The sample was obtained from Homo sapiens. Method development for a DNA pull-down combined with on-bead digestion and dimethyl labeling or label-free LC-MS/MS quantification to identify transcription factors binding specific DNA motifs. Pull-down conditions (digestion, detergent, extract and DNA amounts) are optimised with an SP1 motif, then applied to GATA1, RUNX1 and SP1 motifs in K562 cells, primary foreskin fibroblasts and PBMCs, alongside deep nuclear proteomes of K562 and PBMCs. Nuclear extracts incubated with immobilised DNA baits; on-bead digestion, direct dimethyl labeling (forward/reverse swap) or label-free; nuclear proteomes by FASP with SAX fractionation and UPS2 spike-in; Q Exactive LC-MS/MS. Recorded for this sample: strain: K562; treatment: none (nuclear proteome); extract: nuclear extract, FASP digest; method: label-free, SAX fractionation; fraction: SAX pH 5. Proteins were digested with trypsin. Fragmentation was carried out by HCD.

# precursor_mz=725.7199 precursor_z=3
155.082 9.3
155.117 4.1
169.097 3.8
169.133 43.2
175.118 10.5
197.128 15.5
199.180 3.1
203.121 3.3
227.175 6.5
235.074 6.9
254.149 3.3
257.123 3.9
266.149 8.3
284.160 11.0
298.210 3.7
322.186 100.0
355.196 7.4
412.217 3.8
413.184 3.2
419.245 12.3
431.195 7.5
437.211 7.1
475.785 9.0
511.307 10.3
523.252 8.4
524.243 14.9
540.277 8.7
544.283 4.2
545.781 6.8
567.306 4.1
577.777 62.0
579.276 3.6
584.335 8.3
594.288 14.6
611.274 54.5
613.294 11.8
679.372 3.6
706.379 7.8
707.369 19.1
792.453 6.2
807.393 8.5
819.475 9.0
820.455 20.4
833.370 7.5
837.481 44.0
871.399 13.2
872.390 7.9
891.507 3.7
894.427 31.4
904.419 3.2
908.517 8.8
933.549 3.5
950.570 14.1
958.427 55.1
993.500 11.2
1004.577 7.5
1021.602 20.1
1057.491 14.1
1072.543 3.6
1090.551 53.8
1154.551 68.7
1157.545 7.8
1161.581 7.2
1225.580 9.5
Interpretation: GPVTNAAILLAPVSM(+15.99)LSSDFR
Estimated confidence: 0.99
Modified residues: oxidation on M15; Elemental formula: C96H159N25O30S; Calculated mass: 2174.1405 Da; Mass error: -1.2 ppm; Matched intensity: 88%; Bonds covered: 15 of 20; Taxon: Homo sapiens
Peaks accounted for:
y1+ 175.118
y2+ 322.186
y3+ 437.211
y4+ 524.243
y5+ 611.274
y7+ 871.399
y8+ 958.427
y9+ 1057.491
y10+ 1154.551
y10++ 577.777
y11+ 1225.580
y11++ 613.294
b2+ 155.082
b3+ 254.149
b4+ 355.196
b6+ 540.277
b9+ 837.481
b10+ 950.570
b11+ 1021.602
y7-CH4SO+ 807.393
y8-CH4SO+ 894.427
y9-CH4SO+ 993.500
y10-CH4SO+ 1090.551
y10-CH4SO++ 545.781
y11-CH4SO+ 1161.581
b6-NH3+ 523.252
b7-NH3+ 594.288
b8-H2O+ 706.379
b8-NH3+ 707.369
b9-H2O+ 819.475
b9-NH3+ 820.455
b10-NH3+ 933.549
b11-NH3+ 1004.577
int(AP) 169.097
int(PV-CO) 169.133
int(PV) 197.128
int(IL-CO) 199.180
int(IL) 227.175
int(SM(+15.99)) 235.074
int(NAA) 257.123
int(PVS-H2O) 266.149
int(PVS) 284.160
int(AIL) 298.210
int(PVTN) 412.217
int(PVSM(+15.99)) 431.195